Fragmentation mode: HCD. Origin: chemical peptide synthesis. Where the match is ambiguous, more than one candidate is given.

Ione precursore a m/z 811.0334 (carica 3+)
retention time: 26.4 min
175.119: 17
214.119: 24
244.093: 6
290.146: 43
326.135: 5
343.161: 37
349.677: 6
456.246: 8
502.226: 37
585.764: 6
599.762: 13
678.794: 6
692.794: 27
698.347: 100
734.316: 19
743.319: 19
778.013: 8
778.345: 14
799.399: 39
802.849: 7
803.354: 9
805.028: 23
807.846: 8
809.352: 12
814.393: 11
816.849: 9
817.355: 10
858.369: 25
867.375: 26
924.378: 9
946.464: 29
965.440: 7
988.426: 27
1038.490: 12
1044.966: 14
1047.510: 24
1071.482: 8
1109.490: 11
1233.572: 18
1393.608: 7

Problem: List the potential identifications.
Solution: VNEIKDDSHC[+57.0215]GETFTPVPDDR
Confidence in the match: almost certain

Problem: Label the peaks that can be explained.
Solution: 175.119 = y_1 | 214.119 = b_2 | 244.093 = int NE | 290.146 = y_2 | 326.135 = b_3-NH3 | 343.161 = b_3 | 349.677 = y_6(2+) | 456.246 = b_4 | 502.226 = y_4 | 599.762 = b_10(2+) | 692.794 = b_12(2+) | 698.347 = y_6 | 734.316 = b_13-H2O(2+) | 743.319 = b_13(2+) | 778.013 = y_20(3+) | 778.345 = y_20(3+) isotope | 799.399 = y_7 | 805.028 = precursor-H2O(3+) | 807.846 = b_14-H2O(2+) | 809.352 = y_14(2+) | 814.393 = b_7 | 816.849 = b_14(2+) | 817.355 = b_14(2+) isotope | 858.369 = b_15-H2O(2+) | 867.375 = b_15(2+) | 924.378 = y_16(2+) | 946.464 = y_8 | 965.440 = b_17(2+) | 988.426 = y_17(2+) | 1038.490 = b_9 | 1044.966 = y_18(2+) | 1047.510 = y_9 | 1071.482 = b_19(2+) | 1109.490 = y_19(2+) | 1233.572 = y_11 | 1393.608 = y_12